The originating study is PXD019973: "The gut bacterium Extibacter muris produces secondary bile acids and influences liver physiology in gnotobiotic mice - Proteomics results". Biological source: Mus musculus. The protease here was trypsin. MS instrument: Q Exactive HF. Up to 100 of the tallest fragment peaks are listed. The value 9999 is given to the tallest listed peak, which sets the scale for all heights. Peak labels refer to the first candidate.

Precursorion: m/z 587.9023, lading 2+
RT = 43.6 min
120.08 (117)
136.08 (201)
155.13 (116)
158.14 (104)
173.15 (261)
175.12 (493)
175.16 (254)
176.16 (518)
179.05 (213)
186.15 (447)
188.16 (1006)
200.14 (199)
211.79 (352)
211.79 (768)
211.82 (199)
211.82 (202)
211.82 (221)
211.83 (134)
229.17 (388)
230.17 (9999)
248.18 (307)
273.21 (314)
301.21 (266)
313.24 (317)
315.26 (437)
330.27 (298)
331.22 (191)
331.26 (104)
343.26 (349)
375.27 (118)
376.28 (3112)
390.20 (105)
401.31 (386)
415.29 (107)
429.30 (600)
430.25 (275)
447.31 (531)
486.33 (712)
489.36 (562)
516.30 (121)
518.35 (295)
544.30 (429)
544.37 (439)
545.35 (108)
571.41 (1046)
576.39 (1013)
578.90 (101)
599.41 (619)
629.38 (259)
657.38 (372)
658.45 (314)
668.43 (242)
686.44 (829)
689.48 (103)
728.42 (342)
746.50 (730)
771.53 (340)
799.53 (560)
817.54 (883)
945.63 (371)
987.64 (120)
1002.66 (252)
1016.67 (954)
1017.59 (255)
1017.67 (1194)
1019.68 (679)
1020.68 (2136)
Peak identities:
376.28	y1
489.36	y2
576.39	y3
689.48	y4
746.50	y5
817.54	y6
429.30	b2
486.33	b3
599.41	b4
686.44	b5
799.53	b6
668.43	b5-H2O
330.27	a1
401.31	a2
571.41	a4
658.45	a5
771.53	a6
578.90	precursor-H2O^2
230.17	tag ion
Peptide matches:
1. K(+229.16)AGLSLK(+229.16)	0.50
2. (+229.16)-KAGLSLK(+229.16)	0.45
Organism: Mus musculus